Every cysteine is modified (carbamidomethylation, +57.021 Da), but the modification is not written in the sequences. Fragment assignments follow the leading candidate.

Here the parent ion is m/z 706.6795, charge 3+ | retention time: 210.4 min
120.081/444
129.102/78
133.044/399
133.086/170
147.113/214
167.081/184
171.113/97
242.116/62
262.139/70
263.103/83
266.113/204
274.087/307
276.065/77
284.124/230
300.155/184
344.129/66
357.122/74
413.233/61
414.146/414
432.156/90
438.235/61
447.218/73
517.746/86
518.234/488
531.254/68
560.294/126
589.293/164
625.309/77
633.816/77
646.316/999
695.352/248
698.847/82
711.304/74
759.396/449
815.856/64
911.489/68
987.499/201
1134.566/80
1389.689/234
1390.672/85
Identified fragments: 147.113 is y1 +K; 262.139 is y2 +D; 447.218 is y4 +GQ; 589.293 is y6 +AA; 646.316 is y7 +G; 759.396 is y8 +L; 987.499 is y10 +DI; 1134.566 is y11 +F; 1389.689 is y14 +PSA; 695.352 is y14++; 274.087 is b2 +[+42.0106]-AC; 432.156 is b4 +TG; 129.102 is y1-H2O; 357.122 is b3-H2O; 414.146 is b4-H2O; 711.304 is b7-H2O; 171.113 is internal LG; 263.103 is internal FD; 120.081 is imm. F; 133.044 is imm. C(cam)
Proposed peptides:
* [+42.0106]-ACTGPSLPSAFDILGAAGQDK 99%
Monoisotopic mass: 2117.0099 Da
Explained intensity: 66%
Protein's organism: Homo sapiens
Stretches of unproven order: A1-C2, T3-G4, P5-L7, P8-A10, D12-I13, G18-Q19

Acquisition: The sample material stems from Homo sapiens. Proteolysis: trypsin. Note that fragmentation was by HCD.